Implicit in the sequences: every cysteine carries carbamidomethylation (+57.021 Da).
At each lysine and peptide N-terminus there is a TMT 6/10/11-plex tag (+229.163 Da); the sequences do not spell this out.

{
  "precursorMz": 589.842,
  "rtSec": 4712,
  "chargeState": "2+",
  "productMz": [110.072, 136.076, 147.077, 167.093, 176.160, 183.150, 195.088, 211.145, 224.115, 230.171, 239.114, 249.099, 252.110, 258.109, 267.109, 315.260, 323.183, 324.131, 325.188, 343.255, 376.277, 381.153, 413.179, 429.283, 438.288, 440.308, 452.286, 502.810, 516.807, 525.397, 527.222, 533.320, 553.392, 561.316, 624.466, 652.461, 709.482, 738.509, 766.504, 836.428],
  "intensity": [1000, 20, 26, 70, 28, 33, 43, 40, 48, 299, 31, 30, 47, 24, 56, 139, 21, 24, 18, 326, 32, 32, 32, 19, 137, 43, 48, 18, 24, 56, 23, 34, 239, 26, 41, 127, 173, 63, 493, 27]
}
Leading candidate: LPLVGGHEGA
Reliability: 0.99
Modifications: only the fixed ones; Chemical formula: C50[13C]4H88N13[15N]O15; Monoisotopic mass: 1177.6658 Da; Intensity explained: 91%; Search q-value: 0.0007; Peptide ends: one end was not made by the enzyme; Residues the ladder does not order: G9-A10
Ions assigned:
ion	m/z
y2+ +GA	147.077
y4+ +HE	413.179
y6+ +GG	527.222
y9+ +PLV	836.428
b1+ +L	343.255
b2+ +P	440.308
b3+ +L	553.392
b4+ +V	652.461
b5+ +G	709.482
b6+ +G	766.504
b7++ +H	452.286
b8++ +E	516.807
y3-H2O+	258.109
a1+	315.260
a3+	525.397
a4+	624.466
a6+	738.509
int. GH-CO	167.093
int. PL-CO	183.150
int. GH	195.088
int. PL	211.145
int. HE-CO	239.114
int. HE-H2O	249.099
int. GGH	252.110
int. HE	267.109
int. GHE	324.131
int. GGHE	381.153
int. PLVGGH	561.316
immonium H	110.072
cleaved tag	230.171

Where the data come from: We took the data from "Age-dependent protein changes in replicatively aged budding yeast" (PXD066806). Sampled organism(s): Saccharomyces cerevisiae. Recorded for this sample: strain: BY4743 (diploid); material: isolated nuclei. Enzyme used for proteolysis: trypsin. The mass spectrometer used for acquisition was Q Exactive.